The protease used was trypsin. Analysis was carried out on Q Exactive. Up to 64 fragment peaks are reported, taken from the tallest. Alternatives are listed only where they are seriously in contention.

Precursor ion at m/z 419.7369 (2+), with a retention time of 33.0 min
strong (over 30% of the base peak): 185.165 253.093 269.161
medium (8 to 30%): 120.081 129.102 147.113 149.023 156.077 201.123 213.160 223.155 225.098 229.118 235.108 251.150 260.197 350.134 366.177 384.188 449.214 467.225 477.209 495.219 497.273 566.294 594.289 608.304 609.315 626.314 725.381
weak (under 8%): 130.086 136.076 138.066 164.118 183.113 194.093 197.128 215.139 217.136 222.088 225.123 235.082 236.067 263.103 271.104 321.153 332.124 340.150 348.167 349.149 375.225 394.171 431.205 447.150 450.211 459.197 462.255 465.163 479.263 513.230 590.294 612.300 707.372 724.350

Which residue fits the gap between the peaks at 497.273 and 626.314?
The gap amounts to 129.041; the matching residue is glutamate (E) at residue mass 129.043.

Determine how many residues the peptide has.
7 residues in total.

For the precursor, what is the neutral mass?
Applying (m/z − 1.00728) × 2 yields 837.459 Da.

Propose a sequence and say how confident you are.
#1 IVELDHL [99%]

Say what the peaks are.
{"269.161": "y2", "384.188": "y3", "497.273": "y4", "626.314": "y5", "725.381": "y6", "213.160": "b2", "707.372": "b6", "251.150": "y2-H2O", "366.177": "y3-H2O", "479.263": "y4-H2O", "608.304": "y5-H2O", "185.165": "a2", "201.123": "internal-VE-CO", "225.098": "internal-DH-CO", "229.118": "internal-VE", "253.093": "internal-DH", "495.219": "internal-ELDH"}

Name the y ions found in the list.
y2, y3, y4, y5 and y6.

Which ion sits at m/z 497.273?
The ion observed at m/z 497.273 is y4. It represents the last 4 residues (LDHL), charge 1+.

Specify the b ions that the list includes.
b2 and b6.

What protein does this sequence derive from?
UTP--glucose-1-phosphate uridylyltransferase (AA0117_g7352, A0A177DF97, Alternaria alternata), residues 466 to 472 (shared; other genes: 2).